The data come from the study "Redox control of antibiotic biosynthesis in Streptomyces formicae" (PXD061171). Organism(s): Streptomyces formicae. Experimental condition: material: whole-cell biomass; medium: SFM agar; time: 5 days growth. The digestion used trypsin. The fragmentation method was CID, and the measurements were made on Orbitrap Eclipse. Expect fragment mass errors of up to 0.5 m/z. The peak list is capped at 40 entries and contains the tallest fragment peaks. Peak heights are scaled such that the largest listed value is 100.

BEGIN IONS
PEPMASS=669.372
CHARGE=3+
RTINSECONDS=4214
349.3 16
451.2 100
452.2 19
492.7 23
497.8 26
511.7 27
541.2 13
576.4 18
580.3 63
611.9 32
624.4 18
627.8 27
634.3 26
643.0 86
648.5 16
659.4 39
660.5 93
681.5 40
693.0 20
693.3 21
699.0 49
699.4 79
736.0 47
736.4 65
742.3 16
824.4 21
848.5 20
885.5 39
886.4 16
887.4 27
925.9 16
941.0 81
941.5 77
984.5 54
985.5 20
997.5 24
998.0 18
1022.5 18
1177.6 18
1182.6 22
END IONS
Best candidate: (tmtpro)-ALSPPDHPGAALTDALR (90%)
Chemical formula: C82[13C]7H145N23[15N]2O27
Cleavages seen: 6 of 16
Protein match: Monooxygenase (KY5_6676, A0A291QJQ1)
Location: 526-542
Neutral mass: 2005.094 Da
Order taken from the database: A1-S3, P4-D6, G9-A10, A11-D14, A15-R17
Fragment assignments:
- y10++, 492.7
- b7++, 511.7
- b3+, 576.4
- b10++, 624.4
- b14++, 824.4
- b6+, 885.5
- b6+ isotope, 886.4
- y9+, 887.4
- y10+, 984.5
- y10+ isotope, 985.5
- b7+, 1022.5